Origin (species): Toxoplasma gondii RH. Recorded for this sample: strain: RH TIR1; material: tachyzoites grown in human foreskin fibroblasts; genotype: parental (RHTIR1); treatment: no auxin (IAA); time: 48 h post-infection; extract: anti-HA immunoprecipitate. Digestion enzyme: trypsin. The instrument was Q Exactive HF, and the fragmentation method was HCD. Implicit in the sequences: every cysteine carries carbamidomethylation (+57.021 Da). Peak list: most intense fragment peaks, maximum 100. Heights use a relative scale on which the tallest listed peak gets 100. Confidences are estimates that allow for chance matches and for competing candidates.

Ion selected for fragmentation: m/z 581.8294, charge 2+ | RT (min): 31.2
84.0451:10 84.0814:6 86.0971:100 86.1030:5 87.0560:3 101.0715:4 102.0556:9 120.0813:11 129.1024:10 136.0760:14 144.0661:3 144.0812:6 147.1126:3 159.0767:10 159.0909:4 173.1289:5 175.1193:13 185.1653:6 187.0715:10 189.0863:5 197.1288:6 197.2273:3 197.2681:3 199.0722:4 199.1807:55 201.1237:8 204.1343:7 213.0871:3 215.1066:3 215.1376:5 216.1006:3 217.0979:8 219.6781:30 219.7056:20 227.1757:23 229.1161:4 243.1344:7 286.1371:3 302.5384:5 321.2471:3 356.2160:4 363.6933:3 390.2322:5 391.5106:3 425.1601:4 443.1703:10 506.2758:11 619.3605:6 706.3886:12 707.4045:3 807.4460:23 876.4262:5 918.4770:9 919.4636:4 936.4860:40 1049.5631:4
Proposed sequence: LLETSLSIMR (99%)
Chemical formula: C50H91N13O16S
Calculated mass: 1161.6427 Da
Precursor mass error: +1.3 ppm
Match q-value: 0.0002
Order not shown by the fragments: S7-M9
Fragment ions: 175.1193 -> y1 | 506.2758 -> y4 | 619.3605 -> y5 | 706.3886 -> y6 | 807.4460 -> y7 | 936.4860 -> y8 | 1049.5631 -> y9 | 227.1757 -> b2 | 356.2160 -> b3 | 918.4770 -> y8-18 | 919.4636 -> y8-17 | 199.1807 -> a2 | 173.1289 -> int SL-28 | 189.0863 -> int TS | 201.1237 -> int SL | 215.1376 -> int LE-28 | 243.1344 -> int LE | 84.0451 -> immonium E-18 | 86.0971 -> immonium L/I | 102.0556 -> immonium E